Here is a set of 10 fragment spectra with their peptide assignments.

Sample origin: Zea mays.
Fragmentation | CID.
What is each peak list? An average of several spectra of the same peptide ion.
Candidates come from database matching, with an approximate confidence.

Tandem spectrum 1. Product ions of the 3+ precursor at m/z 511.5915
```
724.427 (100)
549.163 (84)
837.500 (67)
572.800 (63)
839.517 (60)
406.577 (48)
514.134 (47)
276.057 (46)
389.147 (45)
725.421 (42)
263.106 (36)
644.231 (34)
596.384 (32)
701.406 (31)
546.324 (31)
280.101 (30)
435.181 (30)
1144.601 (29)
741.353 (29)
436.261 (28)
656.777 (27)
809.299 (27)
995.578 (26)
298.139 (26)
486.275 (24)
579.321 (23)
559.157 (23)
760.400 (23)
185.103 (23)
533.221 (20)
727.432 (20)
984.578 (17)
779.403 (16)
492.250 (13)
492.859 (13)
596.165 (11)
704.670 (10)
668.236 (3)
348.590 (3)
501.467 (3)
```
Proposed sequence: DC[+57.0215]LC[+57.0215]FIEVIVHK [good]
Peak assignments:
```
724.427 (100) y6
549.163 (84) b4
837.500 (67) y7
572.800 (63) y9 2+
839.517 (60) ?
406.577 (48) ?
514.134 (47) ?
276.057 (46) b2
389.147 (45) b3
725.421 (42) y6 13C
263.106 (36) ?
644.231 (34) ?
596.384 (32) ?
701.406 (31) ?
546.324 (31) ?
280.101 (30) ?
435.181 (30) ?
1144.601 (29) y9
741.353 (29) ?
436.261 (28) ?
656.777 (27) ?
809.299 (27) b6
995.578 (26) ?
298.139 (26) ?
486.275 (24) ?
579.321 (23) ?
559.157 (23) ?
760.400 (23) ?
185.103 (23) ?
533.221 (20) ?
727.432 (20) ?
984.578 (17) y8
779.403 (16) ?
492.250 (13) ?
492.859 (13) ?
596.165 (11) ?
704.670 (10) ?
668.236 (3) ?
348.590 (3) ?
501.467 (3) ?
```

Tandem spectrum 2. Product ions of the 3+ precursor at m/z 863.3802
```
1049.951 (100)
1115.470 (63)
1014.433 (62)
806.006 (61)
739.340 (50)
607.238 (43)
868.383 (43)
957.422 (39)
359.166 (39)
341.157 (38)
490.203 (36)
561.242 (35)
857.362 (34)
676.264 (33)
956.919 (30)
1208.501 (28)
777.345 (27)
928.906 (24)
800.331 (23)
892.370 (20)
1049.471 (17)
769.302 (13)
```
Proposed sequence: ATWMADGTQWEGTWVEPSENHR [good]
Peak assignments:
```
1049.951 (100) y18 2+
1115.470 (63) y19 2+
1014.433 (62) y17 2+
806.006 (61) y20 3+
739.340 (50) y6
607.238 (43) ?
868.383 (43) y7
957.422 (39) y16 2+ 13C
359.166 (39) b3
341.157 (38) b3-H2O
490.203 (36) b4
561.242 (35) b5
857.362 (34) parent-H2O 3+
676.264 (33) b6
956.919 (30) y16 2+
1208.501 (28) y20 2+
777.345 (27) ?
928.906 (24) ?
800.331 (23) ?
892.370 (20) ?
1049.471 (17) ?
769.302 (13) ?
```

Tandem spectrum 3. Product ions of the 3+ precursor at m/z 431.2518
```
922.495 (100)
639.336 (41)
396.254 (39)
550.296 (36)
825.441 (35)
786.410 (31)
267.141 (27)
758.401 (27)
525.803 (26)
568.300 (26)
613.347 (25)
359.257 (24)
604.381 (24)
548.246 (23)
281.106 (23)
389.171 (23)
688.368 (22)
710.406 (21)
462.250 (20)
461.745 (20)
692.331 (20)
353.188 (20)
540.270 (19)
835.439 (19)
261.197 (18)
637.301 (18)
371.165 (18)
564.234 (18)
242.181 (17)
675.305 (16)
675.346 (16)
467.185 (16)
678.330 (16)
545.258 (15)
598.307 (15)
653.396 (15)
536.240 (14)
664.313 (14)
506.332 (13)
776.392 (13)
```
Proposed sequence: AGLKPDGFFVLK [firm]
Peak assignments:
```
922.495 (100) y8
639.336 (41) b7
396.254 (39) int GLKP
550.296 (36) ?
825.441 (35) y7
786.410 (31) b8
267.141 (27) ?
758.401 (27) a8
525.803 (26) y9 2+
568.300 (26) ?
613.347 (25) ?
359.257 (24) y3
604.381 (24) ?
548.246 (23) ?
281.106 (23) ?
389.171 (23) ?
688.368 (22) ?
710.406 (21) y6
462.250 (20) y8 2+ 13C
461.745 (20) y8 2+
692.331 (20) ?
353.188 (20) ?
540.270 (19) ?
835.439 (19) ?
261.197 (18) ?
637.301 (18) ?
371.165 (18) ?
564.234 (18) int PDGFF
242.181 (17) y2-H2O
675.305 (16) ?
675.346 (16) ?
467.185 (16) int DGFF
678.330 (16) ?
545.258 (15) ?
598.307 (15) ?
653.396 (15) y5
536.240 (14) ?
664.313 (14) ?
506.332 (13) y4
776.392 (13) ?
```

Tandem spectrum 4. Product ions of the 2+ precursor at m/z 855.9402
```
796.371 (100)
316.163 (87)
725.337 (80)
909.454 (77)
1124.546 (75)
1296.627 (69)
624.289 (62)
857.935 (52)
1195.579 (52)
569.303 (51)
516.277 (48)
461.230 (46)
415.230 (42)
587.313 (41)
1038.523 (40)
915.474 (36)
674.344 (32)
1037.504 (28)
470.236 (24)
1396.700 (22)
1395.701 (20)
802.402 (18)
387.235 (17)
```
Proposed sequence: AMIVTASQLATYDQAK [firm]
Peak assignments:
```
796.371 (100) y7
316.163 (87) b3
725.337 (80) y6
909.454 (77) y8
1124.546 (75) y10
1296.627 (69) y12
624.289 (62) y5
857.935 (52) ?
1195.579 (52) y11
569.303 (51) b6-H2O
516.277 (48) b5
461.230 (46) y4
415.230 (42) b4
587.313 (41) b6
1038.523 (40) ?
915.474 (36) b9
674.344 (32) b7
1037.504 (28) y9
470.236 (24) ?
1396.700 (22) y13 13C
1395.701 (20) y13
802.402 (18) b8
387.235 (17) a4
```

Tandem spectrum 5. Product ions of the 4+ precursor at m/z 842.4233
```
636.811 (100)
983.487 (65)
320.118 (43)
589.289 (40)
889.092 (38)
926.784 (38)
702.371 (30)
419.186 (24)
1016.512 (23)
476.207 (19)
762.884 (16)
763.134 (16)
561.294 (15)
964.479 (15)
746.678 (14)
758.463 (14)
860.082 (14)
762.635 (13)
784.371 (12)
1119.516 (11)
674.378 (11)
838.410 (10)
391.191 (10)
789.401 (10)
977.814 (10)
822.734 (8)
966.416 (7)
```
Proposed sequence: DGFVGLLSNLIGETAHLQNDPPTYRPQEER [good]
Peak assignments:
```
636.811 (100) y10 2+
983.487 (65) y26 3+
320.118 (43) b3
589.289 (40) b6
889.092 (38) y23 3+
926.784 (38) y24 3+
702.371 (30) b7
419.186 (24) b4
1016.512 (23) ?
476.207 (19) b5
762.884 (16) y27 4+ 13C
763.134 (16) y27 4+ 13C2
561.294 (15) a6
964.479 (15) y25 3+
746.678 (14) y19 3+
758.463 (14) ?
860.082 (14) y22 3+
762.635 (13) y27 4+
784.371 (12) y20 3+
1119.516 (11) y19 2+
674.378 (11) a7
838.410 (10) ?
391.191 (10) a4
789.401 (10) b8
977.814 (10) ?
822.734 (8) ?
966.416 (7) ?
```

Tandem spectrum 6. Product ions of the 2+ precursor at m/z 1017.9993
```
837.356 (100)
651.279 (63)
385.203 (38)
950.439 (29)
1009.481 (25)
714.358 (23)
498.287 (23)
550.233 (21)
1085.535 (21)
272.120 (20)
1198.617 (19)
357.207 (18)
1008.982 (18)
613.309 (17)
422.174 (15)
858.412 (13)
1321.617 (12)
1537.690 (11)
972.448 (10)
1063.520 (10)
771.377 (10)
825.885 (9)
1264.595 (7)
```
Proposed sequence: AEAIIDTGSNLIWTQC[+57.0215]SR [firm]
Peak assignments:
```
837.356 (100) y6
651.279 (63) y5
385.203 (38) b4
950.439 (29) y7
1009.481 (25) parent-NH3 2+
714.358 (23) b7
498.287 (23) b5
550.233 (21) y4
1085.535 (21) b11
272.120 (20) b3
1198.617 (19) b12
357.207 (18) a4
1008.982 (18) parent-H2O 2+
613.309 (17) b6
422.174 (15) y3
858.412 (13) b9
1321.617 (12) y11
1537.690 (11) y13
972.448 (10) b10
1063.520 (10) y8
771.377 (10) b8
825.885 (9) y14 2+
1264.595 (7) y10
```

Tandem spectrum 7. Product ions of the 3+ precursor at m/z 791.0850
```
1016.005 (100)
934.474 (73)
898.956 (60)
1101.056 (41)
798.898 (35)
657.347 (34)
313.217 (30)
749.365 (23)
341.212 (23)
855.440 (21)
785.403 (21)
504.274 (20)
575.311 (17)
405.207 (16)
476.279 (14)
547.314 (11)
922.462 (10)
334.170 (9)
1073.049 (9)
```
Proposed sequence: AVGLYASLVNINAYHQPGVEAGK [good]
Peak assignments:
```
1016.005 (100) y19 2+
934.474 (73) y18 2+
898.956 (60) y17 2+
1101.056 (41) y21 2+
798.898 (35) y15 2+
657.347 (34) y7
313.217 (30) a4
749.365 (23) y14 2+
341.212 (23) b4
855.440 (21) y16 2+
785.403 (21) y8
504.274 (20) b5
575.311 (17) b6
405.207 (16) int GLYA
476.279 (14) a5
547.314 (11) a6
922.462 (10) y9
334.170 (9) int GLY
1073.049 (9) ?
```

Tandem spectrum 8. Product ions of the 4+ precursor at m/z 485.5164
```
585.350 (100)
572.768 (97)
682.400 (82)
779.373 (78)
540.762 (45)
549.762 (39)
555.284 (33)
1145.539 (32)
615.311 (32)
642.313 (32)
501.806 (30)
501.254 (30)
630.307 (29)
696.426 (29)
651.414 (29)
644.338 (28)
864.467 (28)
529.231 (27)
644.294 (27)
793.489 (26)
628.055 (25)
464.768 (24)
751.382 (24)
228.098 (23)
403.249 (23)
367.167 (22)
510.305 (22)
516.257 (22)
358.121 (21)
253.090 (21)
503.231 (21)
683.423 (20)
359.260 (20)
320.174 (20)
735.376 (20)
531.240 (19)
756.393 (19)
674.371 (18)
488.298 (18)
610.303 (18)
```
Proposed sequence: DHIYLHLN[+0.9840]HLPPEVLK [firm]
Peak assignments:
```
585.350 (100) y5
572.768 (97) b9 2+
682.400 (82) y6
779.373 (78) b6
540.762 (45) ?
549.762 (39) ?
555.284 (33) ?
1145.539 (32) ?
615.311 (32) ?
642.313 (32) b5
501.806 (30) ?
501.254 (30) ?
630.307 (29) ?
696.426 (29) ?
651.414 (29) ?
644.338 (28) ?
864.467 (28) ?
529.231 (27) b4
644.294 (27) ?
793.489 (26) ?
628.055 (25) ?
464.768 (24) ?
751.382 (24) a6
228.098 (23) ?
403.249 (23) ?
367.167 (22) ?
510.305 (22) ?
516.257 (22) ?
358.121 (21) ?
253.090 (21) b2
503.231 (21) int HLN[+0.9840]H
683.423 (20) ?
359.260 (20) y3
320.174 (20) ?
735.376 (20) ?
531.240 (19) ?
756.393 (19) ?
674.371 (18) ?
488.298 (18) y4
610.303 (18) ?
```

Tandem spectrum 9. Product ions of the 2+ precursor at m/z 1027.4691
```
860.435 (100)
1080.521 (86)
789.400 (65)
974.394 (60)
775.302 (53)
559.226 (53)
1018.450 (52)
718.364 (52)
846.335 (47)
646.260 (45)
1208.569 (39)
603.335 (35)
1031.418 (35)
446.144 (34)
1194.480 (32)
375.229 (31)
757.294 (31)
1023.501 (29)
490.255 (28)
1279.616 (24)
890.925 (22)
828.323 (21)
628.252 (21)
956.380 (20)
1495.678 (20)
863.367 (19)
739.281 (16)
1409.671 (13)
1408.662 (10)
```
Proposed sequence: DGTGDISEAQGYAADIDSIR [firm]
Peak assignments:
```
860.435 (100) y8
1080.521 (86) y10
789.400 (65) y7
974.394 (60) b10
775.302 (53) b8
559.226 (53) b6
1018.450 (52) parent-H2O 2+
718.364 (52) y6
846.335 (47) b9
646.260 (45) b7
1208.569 (39) y11
603.335 (35) y5
1031.418 (35) b11
446.144 (34) b5
1194.480 (32) b12
375.229 (31) y3
757.294 (31) b8-H2O
1023.501 (29) y9
490.255 (28) y4
1279.616 (24) y12
890.925 (22) y17 2+
828.323 (21) b9-H2O
628.252 (21) b7-H2O
956.380 (20) b10-H2O
1495.678 (20) y14
863.367 (19) ?
739.281 (16) ?
1409.671 (13) y13 13C
1408.662 (10) y13
```

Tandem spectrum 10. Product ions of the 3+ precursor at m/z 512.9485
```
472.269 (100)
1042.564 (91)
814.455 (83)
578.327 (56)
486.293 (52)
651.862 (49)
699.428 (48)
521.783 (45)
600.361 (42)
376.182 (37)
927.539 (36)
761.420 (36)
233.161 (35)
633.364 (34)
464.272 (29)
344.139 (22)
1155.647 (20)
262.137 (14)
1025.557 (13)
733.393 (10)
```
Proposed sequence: AYFLDLDVKPLDK [firm]
Peak assignments:
```
472.269 (100) y4
1042.564 (91) y9
814.455 (83) y7
578.327 (56) y10 2+
486.293 (52) ?
651.862 (49) y11 2+
699.428 (48) y6
521.783 (45) y9 2+
600.361 (42) y5
376.182 (37) int FLD
927.539 (36) y8
761.420 (36) ?
233.161 (35) ?
633.364 (34) ?
464.272 (29) y8 2+
344.139 (22) int DLD
1155.647 (20) y10
262.137 (14) y2
1025.557 (13) ?
733.393 (10) y12 2+
```